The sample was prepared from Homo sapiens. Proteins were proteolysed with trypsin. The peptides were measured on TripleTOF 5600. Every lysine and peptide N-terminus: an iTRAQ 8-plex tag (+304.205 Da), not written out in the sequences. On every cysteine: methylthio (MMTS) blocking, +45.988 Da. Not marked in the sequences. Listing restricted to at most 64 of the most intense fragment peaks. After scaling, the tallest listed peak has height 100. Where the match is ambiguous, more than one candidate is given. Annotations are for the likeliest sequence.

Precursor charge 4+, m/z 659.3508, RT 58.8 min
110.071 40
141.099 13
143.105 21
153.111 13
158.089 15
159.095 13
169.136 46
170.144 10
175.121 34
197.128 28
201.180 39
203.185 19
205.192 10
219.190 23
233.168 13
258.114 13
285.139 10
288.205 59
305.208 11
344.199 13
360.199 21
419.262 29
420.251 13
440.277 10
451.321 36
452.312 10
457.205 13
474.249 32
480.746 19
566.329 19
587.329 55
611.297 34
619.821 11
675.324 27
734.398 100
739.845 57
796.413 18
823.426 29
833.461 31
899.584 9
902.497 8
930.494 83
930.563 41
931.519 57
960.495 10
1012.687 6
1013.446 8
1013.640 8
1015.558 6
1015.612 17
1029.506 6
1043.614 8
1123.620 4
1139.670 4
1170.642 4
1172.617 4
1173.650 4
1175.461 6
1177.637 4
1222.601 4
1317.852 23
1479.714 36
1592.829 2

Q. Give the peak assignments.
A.
ion	m/z
y1 +R	175.121
y3 +AN	360.199
y4 +N	474.249
y5 +L	587.329
y6 +F	734.398
y7 +V	833.461
y9 +LP	1043.614
b1 +N	419.262
b2 +F	566.329
b5 +AAD	823.426
b6 +H	960.495
b6^2	480.746
b8^2 +FN	611.297
b9^2 +Q	675.324
b10^2 +E	739.845
y10-17	1139.670
internal PV-28	169.136
internal PV	197.128
internal PVF	344.199
Imm-H	110.071

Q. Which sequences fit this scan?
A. NFAADHFNQEILPVFLNANR
Probability: 99%
Not ruled out: n/a